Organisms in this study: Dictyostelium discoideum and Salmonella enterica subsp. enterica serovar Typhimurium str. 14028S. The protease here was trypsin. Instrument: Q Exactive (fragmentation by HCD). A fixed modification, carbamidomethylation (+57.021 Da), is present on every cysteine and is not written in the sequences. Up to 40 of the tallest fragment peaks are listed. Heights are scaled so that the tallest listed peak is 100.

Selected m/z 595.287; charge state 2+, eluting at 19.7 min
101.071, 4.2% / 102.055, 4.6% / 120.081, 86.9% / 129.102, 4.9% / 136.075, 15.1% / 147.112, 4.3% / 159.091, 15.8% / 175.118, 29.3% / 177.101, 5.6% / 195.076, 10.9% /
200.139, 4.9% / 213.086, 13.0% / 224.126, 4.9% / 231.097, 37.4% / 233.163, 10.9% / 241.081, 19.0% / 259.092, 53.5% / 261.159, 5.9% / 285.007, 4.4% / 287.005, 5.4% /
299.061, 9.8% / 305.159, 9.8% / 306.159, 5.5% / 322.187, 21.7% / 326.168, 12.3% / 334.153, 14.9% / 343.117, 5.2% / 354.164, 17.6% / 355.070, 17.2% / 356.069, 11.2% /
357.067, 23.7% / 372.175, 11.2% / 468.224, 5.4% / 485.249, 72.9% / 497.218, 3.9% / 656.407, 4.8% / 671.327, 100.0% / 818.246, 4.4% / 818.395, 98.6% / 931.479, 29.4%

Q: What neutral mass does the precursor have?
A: The calculation (m/z − 1.00728) × 2 returns 1188.559 Da.

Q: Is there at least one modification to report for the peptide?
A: No, there is none to report.

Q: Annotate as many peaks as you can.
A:
y4: 671.327
y5: 818.395
imm F: 120.081
y3: 485.249
b2: 259.092
a2: 231.097
y6: 931.479
y1: 175.118
y2: 322.187
b2-18: 241.081
b3-18: 354.164
imm W: 159.091
imm Y: 136.075
int FW: 334.153
b3: 372.175
int IF-28: 233.163
y2-17: 305.159
int IF: 261.159
int FW-28: 306.159
y3-17: 468.224
a1: 102.055
int FWY: 497.218

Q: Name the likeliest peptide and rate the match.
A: EEIFWYFR
Estimated probability: 99%

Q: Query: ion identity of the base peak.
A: For m/z 671.327, the assignment is y4: the last 4 residues (WYFR), charge 1+.